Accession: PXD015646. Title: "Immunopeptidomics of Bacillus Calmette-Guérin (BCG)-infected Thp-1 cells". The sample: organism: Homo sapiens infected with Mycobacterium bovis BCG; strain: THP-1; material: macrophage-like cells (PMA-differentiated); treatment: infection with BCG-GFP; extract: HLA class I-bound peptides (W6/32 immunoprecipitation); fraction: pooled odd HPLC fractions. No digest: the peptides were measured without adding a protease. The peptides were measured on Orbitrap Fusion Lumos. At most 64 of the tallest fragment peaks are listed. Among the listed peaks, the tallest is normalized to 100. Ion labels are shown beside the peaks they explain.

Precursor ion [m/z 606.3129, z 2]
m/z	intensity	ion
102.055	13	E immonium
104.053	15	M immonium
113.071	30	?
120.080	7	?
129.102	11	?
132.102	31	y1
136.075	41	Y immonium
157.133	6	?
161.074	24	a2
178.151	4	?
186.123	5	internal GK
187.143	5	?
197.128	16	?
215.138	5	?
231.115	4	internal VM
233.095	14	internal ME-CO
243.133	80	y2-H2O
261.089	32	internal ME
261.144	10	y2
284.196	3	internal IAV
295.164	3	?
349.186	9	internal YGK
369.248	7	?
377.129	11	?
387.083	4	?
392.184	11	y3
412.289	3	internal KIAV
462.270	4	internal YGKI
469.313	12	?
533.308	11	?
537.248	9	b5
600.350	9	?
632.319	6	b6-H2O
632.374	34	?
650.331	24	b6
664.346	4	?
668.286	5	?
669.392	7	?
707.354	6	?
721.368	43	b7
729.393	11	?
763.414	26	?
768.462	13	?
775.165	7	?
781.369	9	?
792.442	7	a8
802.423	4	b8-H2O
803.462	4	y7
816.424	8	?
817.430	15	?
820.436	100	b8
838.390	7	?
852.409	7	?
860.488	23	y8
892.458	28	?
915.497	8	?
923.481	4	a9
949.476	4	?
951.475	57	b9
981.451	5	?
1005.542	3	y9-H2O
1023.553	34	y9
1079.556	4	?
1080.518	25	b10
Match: GMYGKIAVMEL
Estimated confidence: 0.99
Alternatives: none found
PTMs: none; Chemical formula: C54H90N12O15S2; Calculated monoisotopic mass: 1210.6090 Da; Error: +1.9 ppm; Intensity explained: 65%; Source protein: DNA damage-binding protein 1 (DDB1, Q16531); Measured neutral mass: 1210.611 Da; Residues whose order the peaks leave open: G1-M2